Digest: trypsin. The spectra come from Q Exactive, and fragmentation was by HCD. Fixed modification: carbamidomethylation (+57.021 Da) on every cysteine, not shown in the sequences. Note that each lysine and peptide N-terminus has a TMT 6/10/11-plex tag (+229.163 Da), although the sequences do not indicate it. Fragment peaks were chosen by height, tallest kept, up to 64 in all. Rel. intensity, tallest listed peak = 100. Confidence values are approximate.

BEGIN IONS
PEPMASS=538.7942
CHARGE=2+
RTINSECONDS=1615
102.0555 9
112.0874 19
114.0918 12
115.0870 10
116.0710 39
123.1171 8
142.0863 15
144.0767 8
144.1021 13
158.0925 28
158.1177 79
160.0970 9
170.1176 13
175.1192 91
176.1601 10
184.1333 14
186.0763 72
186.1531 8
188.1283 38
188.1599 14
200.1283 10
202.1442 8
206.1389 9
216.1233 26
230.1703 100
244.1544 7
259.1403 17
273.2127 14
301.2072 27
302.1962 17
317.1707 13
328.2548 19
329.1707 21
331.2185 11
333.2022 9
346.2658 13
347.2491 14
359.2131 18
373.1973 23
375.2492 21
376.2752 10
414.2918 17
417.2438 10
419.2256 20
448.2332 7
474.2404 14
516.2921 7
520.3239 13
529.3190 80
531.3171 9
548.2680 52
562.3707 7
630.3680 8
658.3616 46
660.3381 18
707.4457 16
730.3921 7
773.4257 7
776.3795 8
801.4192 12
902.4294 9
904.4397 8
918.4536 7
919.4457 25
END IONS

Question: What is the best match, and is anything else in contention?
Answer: ALDEE(+14.02)TR
Confidence: 0.90

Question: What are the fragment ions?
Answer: imm. E (102.0555), imm. R-17 (112.0874), y1-17 (158.0925), y1 (175.1192), whole tag (230.1703), y2-17 (259.1403), a1 (273.2127), b1 (301.2072), b2 (414.2918), y3 (419.2256), b3 (529.3190), y4 (548.2680), a4 (630.3680), b4 (658.3616), a5 (773.4257), y6 (776.3795), b5 (801.4192)

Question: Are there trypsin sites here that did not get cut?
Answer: No site was missed.